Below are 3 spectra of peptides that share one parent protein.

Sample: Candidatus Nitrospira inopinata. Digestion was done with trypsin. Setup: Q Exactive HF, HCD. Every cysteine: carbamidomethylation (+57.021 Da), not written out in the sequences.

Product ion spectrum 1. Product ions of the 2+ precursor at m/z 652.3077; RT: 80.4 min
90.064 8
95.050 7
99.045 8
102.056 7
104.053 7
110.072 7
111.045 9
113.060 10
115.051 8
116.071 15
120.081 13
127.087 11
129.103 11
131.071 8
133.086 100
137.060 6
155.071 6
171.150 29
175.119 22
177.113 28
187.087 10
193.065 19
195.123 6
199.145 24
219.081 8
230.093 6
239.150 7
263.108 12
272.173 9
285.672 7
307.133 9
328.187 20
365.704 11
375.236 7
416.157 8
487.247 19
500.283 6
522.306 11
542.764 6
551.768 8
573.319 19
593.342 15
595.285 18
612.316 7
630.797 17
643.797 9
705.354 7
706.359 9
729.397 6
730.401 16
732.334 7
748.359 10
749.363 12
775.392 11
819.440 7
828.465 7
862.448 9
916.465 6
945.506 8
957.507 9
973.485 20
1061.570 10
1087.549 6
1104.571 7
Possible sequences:
  [Carbamyl]-ASEGGEHAFSLR	90%
Interpreted peaks: imm. E (102.056) | imm. H (110.072) | b1 (115.051) | imm. F (120.081) | y1 (175.119) | y6^2+ (365.704) | y3 (375.236) | y9^2+ (487.247) | y4 (522.306) | y10-H2O^2+ (542.764) | y10^2+ (551.768) | y5 (593.342) | y11^2+ (595.285) | prec-NH3^2+ (643.797) | y6 (730.401) | y8 (916.465) | y9 (973.485)

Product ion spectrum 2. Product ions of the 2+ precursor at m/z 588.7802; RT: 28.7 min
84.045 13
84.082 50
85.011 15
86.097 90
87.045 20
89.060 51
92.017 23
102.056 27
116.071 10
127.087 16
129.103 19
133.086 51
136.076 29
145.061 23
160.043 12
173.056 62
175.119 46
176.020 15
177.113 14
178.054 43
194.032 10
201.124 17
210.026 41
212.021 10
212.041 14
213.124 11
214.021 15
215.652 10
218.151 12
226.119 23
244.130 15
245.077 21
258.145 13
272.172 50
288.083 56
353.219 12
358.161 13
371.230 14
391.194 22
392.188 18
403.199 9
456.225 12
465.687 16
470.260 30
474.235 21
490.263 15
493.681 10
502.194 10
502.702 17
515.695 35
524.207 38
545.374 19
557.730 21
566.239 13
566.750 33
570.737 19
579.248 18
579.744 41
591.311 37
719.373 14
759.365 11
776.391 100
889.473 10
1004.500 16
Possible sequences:
  [Carbamyl]-EDLGQTVTDR	90%
Interpreted peaks: imm. E-H2O (84.045) | imm. L/I (86.097) | imm. E (102.056) | a1 (145.061) | b1 (173.056) | y1 (175.119) | b2 (288.083) | y3 (391.194) | y4 (490.263) | y5 (591.311) | y6 (719.373) | y7-NH3 (759.365) | y7 (776.391) | y8 (889.473) | y9 (1004.500)

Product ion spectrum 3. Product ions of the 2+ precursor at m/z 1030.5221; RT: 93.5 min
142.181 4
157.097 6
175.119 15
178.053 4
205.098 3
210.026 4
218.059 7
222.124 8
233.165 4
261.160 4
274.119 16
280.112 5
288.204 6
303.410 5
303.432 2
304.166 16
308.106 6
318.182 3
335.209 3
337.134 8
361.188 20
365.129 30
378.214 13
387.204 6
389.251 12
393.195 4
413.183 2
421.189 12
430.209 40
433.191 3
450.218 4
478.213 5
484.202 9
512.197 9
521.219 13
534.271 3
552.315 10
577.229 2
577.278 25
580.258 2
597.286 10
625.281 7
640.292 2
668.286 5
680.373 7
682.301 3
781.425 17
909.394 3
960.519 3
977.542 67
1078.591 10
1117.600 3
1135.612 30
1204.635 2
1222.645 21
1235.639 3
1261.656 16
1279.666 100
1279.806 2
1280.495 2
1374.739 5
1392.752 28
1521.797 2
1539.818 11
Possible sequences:
  [Carbamyl]-LFGCFIGSGTPVTQYTIR	90%
Interpreted peaks: b1 (157.097) | y1 (175.119) | internal FG (205.098) | internal GC (218.059) | internal FI-CO (233.165) | internal FI (261.160) | internal CF-CO (280.112) | y2 (288.204) | b2 (304.166) | internal CF (308.106) | internal FIG (318.182) | b3 (361.188) | internal FGC (365.129) | y3 (389.251) | internal CFI (421.189) | internal GCFI (478.213) | internal FGCF (512.197) | b4 (521.219) | y4 (552.315) | a5 (640.292) | b5 (668.286) | y5 (680.373) | y6 (781.425) | y8-NH3 (960.519) | y8 (977.542) | y9 (1078.591) | y10-H2O (1117.600) | y10 (1135.612) | y11-H2O (1204.635) | y11 (1222.645) | y12-H2O (1261.656) | y12 (1279.666) | y13-H2O (1374.739) | y13 (1392.752) | y14-H2O (1521.797) | y14 (1539.818)

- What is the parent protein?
  Uncharacterized protein (NITINOP_1582, A0A0S4KTC6).

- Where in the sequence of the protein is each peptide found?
  ASEGGEHAFSLR (212-223), EDLGQTVTDR (288-297), LFGCFIGSGTPVTQYTIR (426-443).

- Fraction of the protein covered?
  Out of 725 residues, 40; that is 6%.